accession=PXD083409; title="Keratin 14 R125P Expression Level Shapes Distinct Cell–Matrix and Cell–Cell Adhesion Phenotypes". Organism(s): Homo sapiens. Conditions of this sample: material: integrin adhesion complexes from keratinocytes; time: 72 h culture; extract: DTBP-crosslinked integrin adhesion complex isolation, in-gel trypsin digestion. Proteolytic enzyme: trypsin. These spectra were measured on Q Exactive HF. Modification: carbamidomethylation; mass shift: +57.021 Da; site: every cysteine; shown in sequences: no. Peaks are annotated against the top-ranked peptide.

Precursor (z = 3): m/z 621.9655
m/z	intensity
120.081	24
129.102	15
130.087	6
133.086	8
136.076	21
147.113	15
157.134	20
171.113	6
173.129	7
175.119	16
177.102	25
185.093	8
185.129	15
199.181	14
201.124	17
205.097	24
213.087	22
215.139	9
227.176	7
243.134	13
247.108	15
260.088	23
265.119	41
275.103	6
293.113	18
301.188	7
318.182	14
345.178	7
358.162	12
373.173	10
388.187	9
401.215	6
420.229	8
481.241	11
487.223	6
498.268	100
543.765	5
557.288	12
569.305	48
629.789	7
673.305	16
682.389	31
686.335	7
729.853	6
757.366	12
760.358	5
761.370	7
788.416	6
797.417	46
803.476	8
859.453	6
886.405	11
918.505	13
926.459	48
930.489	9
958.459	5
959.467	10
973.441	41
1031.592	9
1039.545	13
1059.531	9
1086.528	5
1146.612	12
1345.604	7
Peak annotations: 129.102 y1-18, 130.087 y1-17, 136.076 imm. Y, 147.113 y1, 260.088 int. SGD, 265.119 a2, 275.103 b2-18, 293.113 b2, 373.173 int. LSGD, 388.187 b3-18, 420.229 y3, 487.223 y8^2+, 543.765 y9^2+, 557.288 y4, 629.789 y11^2+, 673.305 y12^2+, 686.335 y5, 729.853 y13^2+, 757.366 y6, 760.358 b7-18, 886.405 y7, 973.441 y8, 1086.528 y9, 1345.604 y12
Possible identities:
- EYLLSGDISEAEHCLK (99%)
Formula: C80H126N20O29S | Theoretical neutral mass: 1862.8720 Da | Precursor error: +1.4 ppm | Share of listed intensity explained: 31% | Bonds covered: 12 of 15 | Protein match: Programmed cell death protein 4 (PDCD4, Q53EL6) | Protein's organism: Homo sapiens | Order not shown by the fragments: E1-Y2, G6-D7, C14-L15